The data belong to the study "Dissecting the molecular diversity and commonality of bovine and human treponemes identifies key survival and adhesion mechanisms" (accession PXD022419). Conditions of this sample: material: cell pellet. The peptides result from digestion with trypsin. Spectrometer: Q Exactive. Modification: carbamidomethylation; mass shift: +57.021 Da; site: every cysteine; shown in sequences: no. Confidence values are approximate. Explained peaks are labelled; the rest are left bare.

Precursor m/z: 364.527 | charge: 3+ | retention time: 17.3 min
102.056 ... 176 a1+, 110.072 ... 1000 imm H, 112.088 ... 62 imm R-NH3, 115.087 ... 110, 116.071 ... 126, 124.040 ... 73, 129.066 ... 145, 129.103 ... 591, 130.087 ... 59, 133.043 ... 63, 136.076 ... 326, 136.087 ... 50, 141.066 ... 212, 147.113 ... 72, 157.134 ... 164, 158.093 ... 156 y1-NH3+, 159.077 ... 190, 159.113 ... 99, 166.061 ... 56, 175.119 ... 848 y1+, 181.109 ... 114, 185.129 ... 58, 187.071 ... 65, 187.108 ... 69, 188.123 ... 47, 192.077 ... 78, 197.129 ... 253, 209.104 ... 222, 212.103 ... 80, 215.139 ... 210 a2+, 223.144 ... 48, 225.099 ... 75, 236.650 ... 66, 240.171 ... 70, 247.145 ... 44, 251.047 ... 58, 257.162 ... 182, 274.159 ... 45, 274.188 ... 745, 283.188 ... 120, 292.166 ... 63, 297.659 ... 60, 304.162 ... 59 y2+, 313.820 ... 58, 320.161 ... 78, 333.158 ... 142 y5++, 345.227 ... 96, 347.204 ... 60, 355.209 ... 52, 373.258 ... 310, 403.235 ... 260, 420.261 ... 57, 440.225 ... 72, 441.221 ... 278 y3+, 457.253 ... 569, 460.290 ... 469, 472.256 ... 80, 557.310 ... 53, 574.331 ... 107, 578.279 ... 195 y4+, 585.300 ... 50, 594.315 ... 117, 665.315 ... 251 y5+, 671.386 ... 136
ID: EIALSHHER
Estimated probability: 98%
Mods: none | Theoretical neutral mass: 1090.5520 Da | Bonds covered: 5 of 8
Looks chimeric with: KKYPNSVVR, 3+, precursor 364.22. Ions: y2+ 274.188, y3+ 373.258, b3+ 420.261, y4+ 460.290, y5+ 574.331, y6+ 671.386